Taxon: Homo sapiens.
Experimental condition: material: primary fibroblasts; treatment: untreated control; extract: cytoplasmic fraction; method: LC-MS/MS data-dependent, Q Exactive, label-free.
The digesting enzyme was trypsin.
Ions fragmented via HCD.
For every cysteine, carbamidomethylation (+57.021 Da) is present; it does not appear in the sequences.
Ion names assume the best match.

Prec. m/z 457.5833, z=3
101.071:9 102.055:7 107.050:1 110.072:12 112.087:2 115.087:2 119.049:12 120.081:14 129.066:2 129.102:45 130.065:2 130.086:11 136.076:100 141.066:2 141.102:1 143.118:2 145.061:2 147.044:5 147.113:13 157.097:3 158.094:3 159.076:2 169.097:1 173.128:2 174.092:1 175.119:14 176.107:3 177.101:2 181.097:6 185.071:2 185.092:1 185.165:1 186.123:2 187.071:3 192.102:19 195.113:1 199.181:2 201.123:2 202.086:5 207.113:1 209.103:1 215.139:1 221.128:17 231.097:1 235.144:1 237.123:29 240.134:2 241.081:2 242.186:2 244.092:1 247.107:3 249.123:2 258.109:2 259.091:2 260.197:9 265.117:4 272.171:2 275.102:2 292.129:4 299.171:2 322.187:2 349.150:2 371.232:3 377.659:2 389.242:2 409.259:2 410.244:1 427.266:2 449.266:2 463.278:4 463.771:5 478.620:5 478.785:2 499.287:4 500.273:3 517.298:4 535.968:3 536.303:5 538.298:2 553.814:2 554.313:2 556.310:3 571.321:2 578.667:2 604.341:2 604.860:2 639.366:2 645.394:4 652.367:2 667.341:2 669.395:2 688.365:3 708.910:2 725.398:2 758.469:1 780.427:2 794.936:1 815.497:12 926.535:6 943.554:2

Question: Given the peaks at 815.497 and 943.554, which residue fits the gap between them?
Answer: With a residue mass of 128.059, glutamine (Q) matches the gap of 128.057.

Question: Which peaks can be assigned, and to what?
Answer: 147.113 (y1), 260.197 (y2), 389.242 (y3), 517.298 (y4), 645.394 (y5), 758.469 (y6), 815.497 (y7), 943.554 (y8), 553.814 (y9(2+)), 604.341 (y10(2+)), 265.117 (b2), 129.102 (y1-H2O), 130.086 (y1-NH3), 242.186 (y2-H2O), 371.232 (y3-H2O), 499.287 (y4-H2O), 500.273 (y4-NH3), 926.535 (y8-NH3), 463.278 (y8-H2O(2+)), 463.771 (y8-NH3(2+)), 247.107 (b2-H2O), 237.123 (a2), 258.109 (internal-QE), 292.129 (internal-YQ), 299.171 (internal-QGL), 349.150 (internal-YQG), 427.266 (internal-QGLK), 101.071 (imm Q), 102.055 (imm E), 136.076 (imm Y), 554.313 (y9(2+) isotope)

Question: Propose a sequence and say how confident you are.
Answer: YTYQGLKQELK, confident